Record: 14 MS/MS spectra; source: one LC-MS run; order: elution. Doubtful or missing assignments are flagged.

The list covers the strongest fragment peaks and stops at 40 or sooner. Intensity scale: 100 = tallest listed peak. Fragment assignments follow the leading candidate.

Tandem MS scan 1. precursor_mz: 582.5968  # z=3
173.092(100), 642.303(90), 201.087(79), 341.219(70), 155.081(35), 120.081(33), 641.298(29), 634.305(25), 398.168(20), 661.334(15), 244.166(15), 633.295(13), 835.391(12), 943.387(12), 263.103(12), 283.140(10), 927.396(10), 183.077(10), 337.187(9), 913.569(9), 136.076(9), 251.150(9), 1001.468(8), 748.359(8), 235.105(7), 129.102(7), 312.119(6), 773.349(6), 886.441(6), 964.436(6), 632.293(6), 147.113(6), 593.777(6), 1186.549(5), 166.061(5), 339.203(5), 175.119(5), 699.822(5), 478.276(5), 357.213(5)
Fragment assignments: no ion series assigned
ID: no peptide assigned

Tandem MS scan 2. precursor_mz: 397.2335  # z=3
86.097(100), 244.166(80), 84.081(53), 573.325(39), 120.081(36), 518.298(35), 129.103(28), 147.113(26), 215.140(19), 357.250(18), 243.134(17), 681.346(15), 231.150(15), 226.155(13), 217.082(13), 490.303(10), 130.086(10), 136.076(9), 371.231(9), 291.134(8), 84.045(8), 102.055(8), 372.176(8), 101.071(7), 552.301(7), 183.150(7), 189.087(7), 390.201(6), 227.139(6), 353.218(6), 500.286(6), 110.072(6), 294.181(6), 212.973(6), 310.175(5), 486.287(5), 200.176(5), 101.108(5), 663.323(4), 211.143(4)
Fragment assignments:
y1+ +K 147.113
y2+ +P 244.166
y3+ +L 357.250
y5+ +SE 573.325
b3+ +KVE[Methyl] 371.231
b4+ +F 518.298
y1-H2O+ 129.103
y1-NH3+ 130.086
y2-H2O+ 226.155
y2-NH3+ 227.139
b2-NH3+ 211.143
b3-H2O+ 353.218
b4-H2O+ 500.286
a1+ 101.108
a2+ 200.176
a4+ 490.303
internal SE-CO 189.087
internal VE[Methyl]-CO 215.140
internal SE 217.082
internal VE[Methyl] 243.134
internal E[Methyl]F 291.134
internal VE[Methyl]F 390.201
E-H2O immonium 84.045
K-NH3 immonium 84.081
L/I immonium 86.097
E immonium 102.055
F immonium 120.081
ID: KVE[Methyl]FVSELPK, 0.90
Elemental formula: C56H92N12O16
Matched intensity: 85%
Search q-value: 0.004
Protein: Acyl-coenzyme A synthetase ACSM1, mitochondrial (ACSM1, Q9BEA2)
Protein's organism: Bos taurus
Order taken from the database: K1-E3, S6-E7

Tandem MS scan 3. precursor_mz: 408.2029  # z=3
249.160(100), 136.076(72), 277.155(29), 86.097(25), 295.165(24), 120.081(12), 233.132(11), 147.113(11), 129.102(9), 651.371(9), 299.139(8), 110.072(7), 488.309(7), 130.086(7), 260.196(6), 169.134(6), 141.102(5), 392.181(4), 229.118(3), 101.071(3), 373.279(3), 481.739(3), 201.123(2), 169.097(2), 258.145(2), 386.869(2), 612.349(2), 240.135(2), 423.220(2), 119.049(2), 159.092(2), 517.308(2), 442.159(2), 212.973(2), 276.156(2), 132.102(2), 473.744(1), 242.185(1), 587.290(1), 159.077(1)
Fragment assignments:
y1+ +K 147.113
y2+ +E 276.156
y3+ +F 423.220
y8++ 481.739
y1-H2O+ 129.102
y1-NH3+ 130.086
y2-H2O+ 258.145
a2+ 233.132
precursor-CH4SO+++ 386.869
internal PAA 240.135
L/I immonium 86.097
H immonium 110.072
F immonium 120.081
ID: M[Oxidation]IPAAH[Oxidation]FFEK, 0.25; alternatively M[Oxidation]IP[Oxidation]AAHFFEK, 0.15; alternatively another sequence or form, 0.60

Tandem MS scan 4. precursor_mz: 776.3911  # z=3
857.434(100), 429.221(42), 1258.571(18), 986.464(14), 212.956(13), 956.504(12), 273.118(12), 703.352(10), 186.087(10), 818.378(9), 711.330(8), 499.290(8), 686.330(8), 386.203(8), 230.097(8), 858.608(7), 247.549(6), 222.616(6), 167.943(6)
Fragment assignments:
y9+ 857.434
y9++ 429.221
y10+ +V 956.504
b4+ 386.203
b5+ +L 499.290
b7+ +GM[Oxidation] 703.352
b8+ +D 818.378
b10+ +PA 986.464
b13+ +SGQ 1258.571
internal GQ 186.087
internal SGQ 273.118
ID: ISGQLGM[Oxidation]DPASGQLVPGGVAEEAK, 0.90
Elemental formula: C98H163N27O36S
Matched intensity: 80%
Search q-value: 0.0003
Protein: 2-iminobutanoate/2-iminopropanoate deaminase (RIDA, Q3T114)
Protein's organism: Bos taurus
Specificity: one end was not made by the enzyme
Order taken from the database: I1-Q4, G6-M7, P9-A10, S11-Q13, P16-K24

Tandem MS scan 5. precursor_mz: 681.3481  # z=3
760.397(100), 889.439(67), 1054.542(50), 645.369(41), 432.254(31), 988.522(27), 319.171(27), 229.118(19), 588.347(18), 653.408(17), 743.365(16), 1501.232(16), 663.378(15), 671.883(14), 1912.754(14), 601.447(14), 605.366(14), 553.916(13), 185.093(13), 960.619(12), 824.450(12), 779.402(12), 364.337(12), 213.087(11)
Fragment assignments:
y3+ +GSR 319.171
y4+ +L 432.254
y6+ +GV 588.347
y7+ +G 645.369
y8+ +N[Deamidated] 760.397
y9+ +E 889.439
y10+ +V 988.522
b8+ 824.450
b10+ +TE 1054.542
y8-NH3+ 743.365
internal EV 229.118
ID: KIGPEGLETEVEN[Deamidated]GGVLGSR, 0.90
Elemental formula: C86H144N24O33
Matched intensity: 70%
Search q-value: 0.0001
Protein: Pyruvate kinase (PKLR, A0AAA9SCU3)
Protein's organism: Bos taurus
Order taken from the database: K1-E8, T9-E10, G15-V16, G18-R20

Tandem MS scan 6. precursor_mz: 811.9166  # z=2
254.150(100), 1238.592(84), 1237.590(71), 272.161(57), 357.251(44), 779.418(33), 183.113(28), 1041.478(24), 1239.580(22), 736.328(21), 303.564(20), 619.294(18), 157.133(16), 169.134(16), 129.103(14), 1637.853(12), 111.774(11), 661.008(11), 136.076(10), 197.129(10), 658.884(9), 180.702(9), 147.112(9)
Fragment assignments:
y1+ +K 147.112
y6+ 736.328
y9+ +SAF 1041.478
y11+ +PV 1237.590
y11++ 619.294
b3+ +LSA 272.161
y1-H2O+ 129.103
b2-H2O+ 183.113
b3-H2O+ 254.150
internal PV-CO 169.134
internal PV 197.129
y11+ isotope 1238.592
ID: LSAIPVSAFC[Propionamide]NAETK at M+1, 0.90
Elemental formula: C71H116N18O23S
Matched intensity: 69%
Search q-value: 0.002
Order taken from the database: L1-A3, P5-V6, S7-F9, C10-T14

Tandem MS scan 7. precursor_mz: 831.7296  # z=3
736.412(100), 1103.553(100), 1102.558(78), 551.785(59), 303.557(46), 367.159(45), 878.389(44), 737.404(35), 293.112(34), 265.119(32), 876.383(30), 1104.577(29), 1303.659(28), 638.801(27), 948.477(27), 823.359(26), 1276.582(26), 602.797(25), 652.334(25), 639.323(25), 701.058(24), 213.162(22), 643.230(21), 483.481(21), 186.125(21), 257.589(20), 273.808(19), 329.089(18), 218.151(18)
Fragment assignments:
y2+ +AK 218.151
y8+ 736.412
y10+ +PD 948.477
y12+ +PG 1102.558
y12++ 551.785
y13++ +C[Propionamide] 638.801
b2+ +EY 293.112
a2+ 265.119
internal PGPD 367.159
y12+ isotope 1103.553
ID: EYLFQEQYLC[Propionamide]PGPDPAAAHAAK at M+3, 0.70; alternatively EYLFQEQ[Deamidated]YLC[Propionamide]PGPDPAAAHAAK at M+2, 0.10; alternatively EYLFQ[Deamidated]EQYLC[Propionamide]PGPDPAAAHAAK at M+2, 0.10
Protein: Selenocysteine-specific elongation factor (EEFSEC, A0AAA9TPD5)
Protein's organism: Bos taurus

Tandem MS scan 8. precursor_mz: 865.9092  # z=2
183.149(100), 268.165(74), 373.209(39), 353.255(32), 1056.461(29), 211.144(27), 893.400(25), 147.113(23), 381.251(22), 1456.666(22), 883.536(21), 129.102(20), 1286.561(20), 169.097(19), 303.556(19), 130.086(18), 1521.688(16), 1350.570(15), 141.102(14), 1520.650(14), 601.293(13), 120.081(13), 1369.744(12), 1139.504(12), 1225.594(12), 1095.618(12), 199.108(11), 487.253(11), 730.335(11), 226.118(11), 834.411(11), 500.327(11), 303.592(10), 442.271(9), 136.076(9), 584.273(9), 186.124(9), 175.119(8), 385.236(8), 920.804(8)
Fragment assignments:
y1+ +K 147.113
y3+ +PE 373.209
y4+ +N 487.253
y5+ +N 601.293
y6+ +E 730.335
y7+ +Y 893.400
y8+ +Y 1056.461
y10+ +FM[Oxidation] 1350.570
b2+ +PI 211.144
b3+ +G 268.165
b4+ +L 381.251
y1-H2O+ 129.102
y1-NH3+ 130.086
y5-NH3+ 584.273
y9-CH4SO+ 1139.504
y10-CH4SO+ 1286.561
y12-CH4SO+ 1456.666
a2+ 183.149
a4+ 353.255
F immonium 120.081
Y immonium 136.076
ID: PIGLFM[Oxidation]YYENNPEK, 0.99
Elemental formula: C80H115N17O24S
Matched intensity: 70%
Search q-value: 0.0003
Protein: Acyl-coenzyme A synthetase ACSM1, mitochondrial (ACSM1, Q9BEA2)
Protein's organism: Bos taurus
Order taken from the database: P1-I2, F5-M6, P12-E13

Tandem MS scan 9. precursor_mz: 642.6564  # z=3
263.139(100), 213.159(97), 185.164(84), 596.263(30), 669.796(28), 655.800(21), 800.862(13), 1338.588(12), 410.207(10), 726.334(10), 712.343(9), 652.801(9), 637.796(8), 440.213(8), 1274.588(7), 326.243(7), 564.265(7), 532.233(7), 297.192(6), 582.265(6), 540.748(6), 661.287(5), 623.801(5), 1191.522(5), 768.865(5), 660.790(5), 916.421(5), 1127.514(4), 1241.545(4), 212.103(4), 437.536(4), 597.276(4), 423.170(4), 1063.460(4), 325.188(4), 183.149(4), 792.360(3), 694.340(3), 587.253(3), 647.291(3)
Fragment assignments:
y2+ +PF 263.139
y3+ +F 410.207
y14++ 800.862
b2+ +LV 213.159
b3+ +L 326.243
y14-CH4SO++ 768.865
a2+ 185.164
internal PGG 212.103
internal LPGG 325.188
internal M[Oxidation]QF 423.170
internal PGGID 440.213
ID: LVLPGGIDTHTHM[Oxidation]QFPF, 0.40; alternatively LVLP[Oxidation]GGIDTHTHMQFPF, 0.20; alternatively another sequence or form, 0.40

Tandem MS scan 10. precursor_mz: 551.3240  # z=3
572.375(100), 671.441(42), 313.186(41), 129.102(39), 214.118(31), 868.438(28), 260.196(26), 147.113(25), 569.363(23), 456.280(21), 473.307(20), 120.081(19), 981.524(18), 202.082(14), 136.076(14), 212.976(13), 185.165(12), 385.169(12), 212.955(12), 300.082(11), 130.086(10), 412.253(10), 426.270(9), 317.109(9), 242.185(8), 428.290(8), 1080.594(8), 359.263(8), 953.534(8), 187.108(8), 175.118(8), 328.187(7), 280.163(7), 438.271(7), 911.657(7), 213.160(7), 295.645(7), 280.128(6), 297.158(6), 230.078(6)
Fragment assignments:
y1+ +K 147.113
y2+ +L 260.196
y3+ +V 359.263
y4+ +N 473.307
y5+ +V 572.375
y6+ +V 671.441
b2+ +KL 242.185
b4+ +DV 456.280
b5+ +L 569.363
b8+ +SN[Ammonia-loss]D 868.438
b9+ +L 981.524
b10+ +V 1080.594
y1-H2O+ 129.102
y1-NH3+ 130.086
b4-H2O+ 438.271
internal VL-CO 185.165
internal VL 213.160
internal VN 214.118
internal SN[Ammonia-loss]D 300.082
internal VVN 313.186
internal LDV 328.187
internal VVNV 412.253
internal LVVN 426.270
ID: KLDVLSN[Ammonia-loss]DLVVNVLK, 0.70; alternatively another sequence or form, 0.30

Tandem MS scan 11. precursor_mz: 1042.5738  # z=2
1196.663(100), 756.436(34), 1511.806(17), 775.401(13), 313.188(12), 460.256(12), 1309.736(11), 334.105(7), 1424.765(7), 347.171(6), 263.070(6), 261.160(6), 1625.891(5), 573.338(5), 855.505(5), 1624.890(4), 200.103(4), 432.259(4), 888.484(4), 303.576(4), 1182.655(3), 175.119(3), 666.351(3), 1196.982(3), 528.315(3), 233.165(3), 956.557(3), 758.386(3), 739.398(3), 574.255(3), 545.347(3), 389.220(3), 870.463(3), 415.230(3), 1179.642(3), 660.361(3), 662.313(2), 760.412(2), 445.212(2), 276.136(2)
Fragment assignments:
y1+ +R 175.119
y7+ 756.436
y8+ +V 855.505
y9+ +T 956.557
y11+ +PE[Methyl] 1196.663
y12+ +I 1309.736
y13+ +D 1424.765
y14+ +S 1511.806
y15+ +L 1624.890
b3+ +IAQ 313.188
b4+ +F 460.256
b5+ +L 573.338
b7+ +SD 775.401
b8+ +I 888.484
b15+ 1625.891
y11-NH3+ 1179.642
b8-H2O+ 870.463
a4+ 432.259
a5+ 545.347
internal AQ 200.103
internal FL-CO 233.165
internal FL 261.160
internal QF 276.136
internal AQF 347.171
internal QFL 389.220
ID: IAQFLSDIPE[Methyl]TVPLSAVNR, 0.90
Elemental formula: C94H154N24O29
Matched intensity: 84%
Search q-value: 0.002
Protein: Acetyl-CoA acyltransferase 1 (ACAA1, Q3ZC41)
Protein's organism: Bos taurus
Order taken from the database: I1-Q3, P9-E10, P13-S15, A16-N18

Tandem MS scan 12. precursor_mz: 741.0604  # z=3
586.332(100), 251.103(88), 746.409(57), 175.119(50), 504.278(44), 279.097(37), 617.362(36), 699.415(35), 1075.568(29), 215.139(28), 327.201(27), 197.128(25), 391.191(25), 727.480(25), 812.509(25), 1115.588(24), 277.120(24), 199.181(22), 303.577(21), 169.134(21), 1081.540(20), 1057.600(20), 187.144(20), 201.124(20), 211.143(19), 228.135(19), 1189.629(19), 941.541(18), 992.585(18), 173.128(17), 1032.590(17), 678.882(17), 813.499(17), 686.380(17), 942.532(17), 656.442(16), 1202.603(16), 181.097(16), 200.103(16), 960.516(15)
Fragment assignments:
y5+ 586.332
y6+ +L 699.415
y8+ +EL 941.541
y9+ +C[Propionamide] 1115.588
b4+ 327.201
ID: AALALLM[Oxidation]GNFSC[Propionamide]ELLPWGVK at M+1, 0.90
Elemental formula: C102H162N24O27S2
Matched intensity: 19%
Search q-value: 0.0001
Protein: 11-beta-hydroxysteroid dehydrogenase type 2 (HSD11B2, O77667)
Protein's organism: Bos taurus
Order taken from the database: A1-A4, L5-S11, E13-L14, P16-K20

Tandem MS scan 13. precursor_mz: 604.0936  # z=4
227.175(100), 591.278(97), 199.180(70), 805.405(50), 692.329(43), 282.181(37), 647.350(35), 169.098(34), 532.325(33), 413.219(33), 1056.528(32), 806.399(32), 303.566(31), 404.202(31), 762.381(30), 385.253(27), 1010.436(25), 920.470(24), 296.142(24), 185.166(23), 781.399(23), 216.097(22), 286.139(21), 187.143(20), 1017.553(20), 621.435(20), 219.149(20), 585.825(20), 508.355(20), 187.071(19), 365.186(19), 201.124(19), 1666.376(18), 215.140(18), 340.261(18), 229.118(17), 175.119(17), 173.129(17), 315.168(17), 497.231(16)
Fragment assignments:
y3+ +MSK 365.186
y5+ +PE 591.278
y5++ 296.142
y6+ +T 692.329
y7+ +L 805.405
y9+ +LV 1017.553
y14++ 781.399
b2+ +IL 227.175
b3+ +I 340.261
b5+ +PA 508.355
b6+ +L 621.435
a2+ 199.180
internal PA 169.098
internal VT-CO 173.129
internal LT-CO 187.143
internal VT 201.124
internal LT 215.140
internal DL 229.118
internal IPA 282.181
internal PALM 413.219
ID: ILIPALMVTAEKDLVLTPEMSK at M+1, 0.90
Elemental formula: C109H190N24O32S2
Matched intensity: 59%
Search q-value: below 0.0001
Protein: Epoxide hydrolase 2 (EPHX2, F6QS88)
Protein's organism: Bos taurus
Order taken from the database: P4-A5, M7-V8, T9-D13, L14-V15, P18-E19, M20-K22

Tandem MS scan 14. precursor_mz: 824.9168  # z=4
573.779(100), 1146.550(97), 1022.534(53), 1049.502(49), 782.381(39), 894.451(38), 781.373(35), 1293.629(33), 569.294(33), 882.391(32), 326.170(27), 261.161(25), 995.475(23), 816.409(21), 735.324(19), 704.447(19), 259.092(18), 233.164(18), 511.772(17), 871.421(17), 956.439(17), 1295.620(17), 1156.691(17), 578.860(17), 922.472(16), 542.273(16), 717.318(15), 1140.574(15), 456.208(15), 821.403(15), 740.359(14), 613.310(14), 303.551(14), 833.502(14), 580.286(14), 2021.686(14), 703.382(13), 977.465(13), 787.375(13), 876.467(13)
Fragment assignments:
y9+ 1049.502
y10+ +P 1146.550
y10++ 573.779
y11+ +F 1293.629
b2+ +LF 261.161
b6+ 735.324
b7+ +F 882.391
b8+ +L 995.475
y14-NH3++ 816.409
b6-H2O+ 717.318
b8-H2O+ 977.465
a2+ 233.164
internal EE 259.092
internal PLD 326.170
internal PTQE 456.208
internal PTQEL 569.294
ID: LFSEEEFLPLDPTQELIFPPELMTMAEK at M+2, 0.90
Elemental formula: C152H232N30O47S2
Matched intensity: 53%
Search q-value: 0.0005
Order taken from the database: L1-F2, S3-E6, P9-I17, P20-K28

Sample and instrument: The sample comes from Bos taurus. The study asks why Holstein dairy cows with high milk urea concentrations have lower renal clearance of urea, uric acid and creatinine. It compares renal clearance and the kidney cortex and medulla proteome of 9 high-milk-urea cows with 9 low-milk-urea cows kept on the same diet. Sample details: strain: German Holstein; material: kidney cortex and medulla; medium: total mixed ration, 15% crude protein. Proteins were proteolysed with trypsin. Measurements were performed with Q Exactive HF as the instrument.